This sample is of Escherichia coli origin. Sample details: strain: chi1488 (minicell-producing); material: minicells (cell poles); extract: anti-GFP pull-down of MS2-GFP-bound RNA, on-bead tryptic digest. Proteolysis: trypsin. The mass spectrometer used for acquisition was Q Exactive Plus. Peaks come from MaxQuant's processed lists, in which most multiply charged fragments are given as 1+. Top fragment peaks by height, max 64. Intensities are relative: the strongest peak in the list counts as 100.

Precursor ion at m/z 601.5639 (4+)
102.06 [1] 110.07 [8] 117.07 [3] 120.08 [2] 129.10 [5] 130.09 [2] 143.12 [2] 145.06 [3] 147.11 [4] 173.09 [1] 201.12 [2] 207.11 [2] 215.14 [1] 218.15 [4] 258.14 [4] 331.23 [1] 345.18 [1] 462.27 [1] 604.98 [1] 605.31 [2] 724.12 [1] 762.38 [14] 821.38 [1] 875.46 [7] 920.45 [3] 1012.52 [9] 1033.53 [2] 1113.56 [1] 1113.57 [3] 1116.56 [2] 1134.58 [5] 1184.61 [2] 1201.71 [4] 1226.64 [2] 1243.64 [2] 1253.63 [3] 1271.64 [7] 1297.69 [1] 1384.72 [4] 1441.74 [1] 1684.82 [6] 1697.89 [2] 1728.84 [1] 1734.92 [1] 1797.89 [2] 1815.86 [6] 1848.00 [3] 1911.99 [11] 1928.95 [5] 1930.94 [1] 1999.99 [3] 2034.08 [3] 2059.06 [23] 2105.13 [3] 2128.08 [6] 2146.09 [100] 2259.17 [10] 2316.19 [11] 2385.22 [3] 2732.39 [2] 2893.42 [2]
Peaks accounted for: 147.11: y1, 218.15: y2, 331.23: y3, 462.27: y4, 762.38: y7, 875.46: y8, 1012.52: y9, 1113.57: y10, 1697.89: y15, 1911.99: y17, 2059.06: y18, 2146.09: y19, 2259.17: y20, 2316.19: y21, 145.06: b2, 258.14: b3, 345.18: b4, 604.98: b17 3+, 129.10: y1-H2O, 130.09: y1-NH3, 201.12: y2-NH3, 2128.08: y19-H2O, 117.07: a2, 215.14: LT internal, 102.06: imm(E), 110.07: imm(H), 120.08: imm(F)
Best match: SGISFVDRSEVLTHIGNEMLAK
Estimated confidence: almost certain
Modified residues: none
Protein match: PTS system galactitol-specific EIIA component (gatA, P69814)